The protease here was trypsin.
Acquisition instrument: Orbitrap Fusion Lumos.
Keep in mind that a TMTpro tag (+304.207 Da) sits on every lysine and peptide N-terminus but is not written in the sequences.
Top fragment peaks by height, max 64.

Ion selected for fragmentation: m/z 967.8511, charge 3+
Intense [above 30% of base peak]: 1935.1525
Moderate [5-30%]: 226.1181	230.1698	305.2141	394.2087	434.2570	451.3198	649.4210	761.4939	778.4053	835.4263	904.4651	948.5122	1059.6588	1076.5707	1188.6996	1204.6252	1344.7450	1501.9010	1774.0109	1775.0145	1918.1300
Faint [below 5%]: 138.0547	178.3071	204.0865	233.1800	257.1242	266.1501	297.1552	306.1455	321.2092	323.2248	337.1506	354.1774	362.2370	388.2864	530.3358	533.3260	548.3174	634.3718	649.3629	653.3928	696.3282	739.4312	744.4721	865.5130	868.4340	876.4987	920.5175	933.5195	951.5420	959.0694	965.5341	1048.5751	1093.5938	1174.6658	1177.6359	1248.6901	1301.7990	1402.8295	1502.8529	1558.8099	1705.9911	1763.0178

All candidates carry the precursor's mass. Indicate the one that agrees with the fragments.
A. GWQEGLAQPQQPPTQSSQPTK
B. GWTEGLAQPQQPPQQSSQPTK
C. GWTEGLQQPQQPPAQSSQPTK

GWTEGLQQPQQPPAQSSQPTK, labeled C. b and y ions with a match: 6 for A, 10 for B and 12 for C.

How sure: confident
Assignments: y3 (649.42); y10 (1344.75); b8 (1204.63); b7 (1076.57); b5 (835.43); b6 (948.51); y1 (451.32); internal QPPA (394.21); b4 (778.41); whole tag (305.21); internal QQP (354.18); b2 (548.32); y6 (951.54); b3 (649.36); internal PAQ (297.16); internal PPA (266.15); a6 (920.52); a7 (1048.58); b1 (362.24)